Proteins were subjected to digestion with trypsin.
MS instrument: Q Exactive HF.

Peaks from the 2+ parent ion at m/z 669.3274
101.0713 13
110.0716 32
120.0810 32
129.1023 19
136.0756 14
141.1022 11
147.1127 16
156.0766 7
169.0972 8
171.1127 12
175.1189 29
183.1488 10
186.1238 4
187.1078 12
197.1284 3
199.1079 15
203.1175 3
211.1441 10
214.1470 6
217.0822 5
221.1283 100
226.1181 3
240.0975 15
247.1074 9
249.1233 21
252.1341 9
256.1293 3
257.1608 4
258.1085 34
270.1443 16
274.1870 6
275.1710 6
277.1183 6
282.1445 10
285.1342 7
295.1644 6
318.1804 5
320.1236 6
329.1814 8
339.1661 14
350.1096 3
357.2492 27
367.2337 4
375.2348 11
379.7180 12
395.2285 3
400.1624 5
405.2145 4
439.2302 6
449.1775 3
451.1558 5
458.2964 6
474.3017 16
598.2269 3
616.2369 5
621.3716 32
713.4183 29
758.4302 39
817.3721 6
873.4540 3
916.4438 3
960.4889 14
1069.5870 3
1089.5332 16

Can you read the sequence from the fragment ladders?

The 2+ precursor at m/z 669.3274 corresponds to a neutral mass of 1336.640 Da.

y ladder, read from the C-terminal end, beginning with water plus a proton (19.018):
y1 175.1189: +156.1011 = R
y2 274.1870: +99.0681 = V
y3 375.2348: +101.0478 = T
y4 474.3017: +99.0669 = V
y5 621.3716: +147.0699 = F
y6 758.4302: +137.0586 = H
y7 873.4540: +115.0238 = D
y8 960.4889: +87.0349 = S
y9 1089.5332: +129.0443 = E
Remaining mass between the last y ion and MH+: 248.11 = tentatively F + T, order unknown

Sequence with mass gaps: [gap 248.11]ESDHFVTVR.

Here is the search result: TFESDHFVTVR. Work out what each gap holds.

Gap 248.11 -> TF (248.116)
The whole peptide comes to 1336.641 Da, against 1336.640 measured.

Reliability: 0.99
Ion assignments:
mz,ion
221.1283,a2
758.4302,y6
621.3716,y5
110.0716,H immonium
120.0810,F immonium
175.1189,y1
249.1233,b2
474.3017,y4
1089.5332,y9
960.4889,y8
379.7180,y6++
375.2348,y3
285.1342,int. HF
277.1183,int. FE
274.1870,y2
217.0822,int. ES
400.1624,int. DHF
257.1608,y2-NH3
873.4540,y7